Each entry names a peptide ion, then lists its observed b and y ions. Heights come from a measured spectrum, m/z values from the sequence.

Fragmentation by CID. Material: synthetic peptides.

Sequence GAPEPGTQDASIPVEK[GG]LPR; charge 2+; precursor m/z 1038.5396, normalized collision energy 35
385.256[3] y3
610.283[2] b7
627.394[6] y4
733.902[3] y12^2
738.342[2] b8
756.436[6] y5
853.369[13] b9
855.505[1] y6
861.463[63] y15^2
924.406[3] b10
925.984[1] y16^2
952.557[100] y7
974.510[35] y17^2
1011.438[3] b11
1065.641[9] y8
1124.522[18] b12
1152.674[11] y9
1223.711[14] y10
1320.643[2] b14
1338.738[10] y11
1449.686[2] b15
1466.796[4] y12
1567.844[1] y13
1624.865[1] y14
1691.823[2] b16
1721.918[6] y15
1804.908[3] b17

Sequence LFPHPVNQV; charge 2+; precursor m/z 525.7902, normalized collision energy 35
246.145[3] y2
261.160[37] b2
296.666[4] b5^2
358.213[1] b3
360.188[8] y3
395.714[58] y7^2
403.221[2] b7^2
459.256[6] y4
467.251[89] b8^2
469.248[11] y8^2
495.271[25] b4
556.309[19] y5
691.393[10] b6
693.368[2] y6
790.421[100] y7
805.436[9] b7
933.494[8] b8

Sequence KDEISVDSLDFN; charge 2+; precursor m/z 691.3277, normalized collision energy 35
244.129[7] b2
280.129[19] y2
373.172[4] b3
395.156[13] y3
486.256[44] b4
508.240[10] y4
551.767[6] b10^2
573.288[15] b5
595.272[19] y5
625.301[21] b11^2
672.356[100] b6
710.299[36] y6
787.383[35] b7
809.368[16] y7
874.415[15] b8
896.400[57] y8
987.499[50] b9
1009.484[7] y9
1102.526[56] b10
1138.526[1] y10
1249.595[48] b11

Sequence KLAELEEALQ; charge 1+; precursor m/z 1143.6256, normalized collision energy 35
555.350[2] b5
684.393[2] b6
813.435[2] b7
831.409[3] y7
884.472[5] b8
997.556[100] b9
1015.531[5] y9

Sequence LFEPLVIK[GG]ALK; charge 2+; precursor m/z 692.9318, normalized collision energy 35
260.197[2] y2
261.160[21] b2
331.234[6] y3
390.202[15] b3
393.266[5] y6^2
449.808[2] y7^2
487.255[1] b4
498.334[45] y8^2
563.337[15] b9^2
573.372[19] y4
600.339[4] b5
636.390[9] y10^2
686.456[17] y5
699.408[3] b6
785.524[15] y6
812.492[6] b7
898.608[5] y7
995.661[100] y8
1054.630[3] b8
1124.704[20] y9
1125.667[10] b9
1238.751[6] b10

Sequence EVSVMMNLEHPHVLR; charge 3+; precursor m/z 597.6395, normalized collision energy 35
229.118[1] b2
311.195[2] y5^2
379.725[16] y6^2
444.246[3] y7^2
500.788[5] y8^2
557.809[18] y9^2
585.768[14] b10^2
621.383[1] y5
623.330[52] y10^2
688.850[100] y11^2
738.384[8] y12^2
781.900[43] y13^2

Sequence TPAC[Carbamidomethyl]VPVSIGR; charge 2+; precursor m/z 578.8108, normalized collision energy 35
199.108[4] b2
232.140[7] y2
270.145[5] b3
345.224[2] y3
430.175[11] b4
432.257[6] y4
479.761[2] y9^2
528.287[19] y10^2
529.244[31] b5
531.325[2] y5
628.378[100] y6
725.365[3] b7
727.446[25] y7
887.477[17] y8
925.481[2] b9
958.514[15] y9

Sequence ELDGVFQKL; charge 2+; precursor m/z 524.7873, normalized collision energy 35
243.134[8] b2
260.197[28] y2
358.161[2] b3
388.255[17] y3
403.724[30] y7^2
459.240[14] b8^2
460.266[4] y8^2
514.251[11] b5
535.324[100] y4
634.392[4] y5
661.319[3] b6
691.414[12] y6
789.378[10] b7
806.441[22] y7
917.473[6] b8

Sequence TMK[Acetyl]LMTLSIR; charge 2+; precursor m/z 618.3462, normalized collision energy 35
175.119[2] y1
233.095[6] b2
288.203[9] y2
324.166[1] b5^2
375.235[49] y3
403.201[43] b3
474.748[2] b8^2
488.319[25] y4
502.302[100] y8^2
516.285[33] b4
567.822[12] y9^2
589.367[54] y5
647.326[14] b5
720.407[74] y6
748.373[10] b6
833.491[85] y7
861.457[14] b7
948.489[5] b8
1003.597[51] y8
1061.573[2] b9

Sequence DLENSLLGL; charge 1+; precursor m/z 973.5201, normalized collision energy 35
472.204[2] b4
502.324[2] y5
559.236[4] b5
616.366[6] y6
672.320[32] b6
745.409[4] y7
785.404[100] b7
842.425[48] b8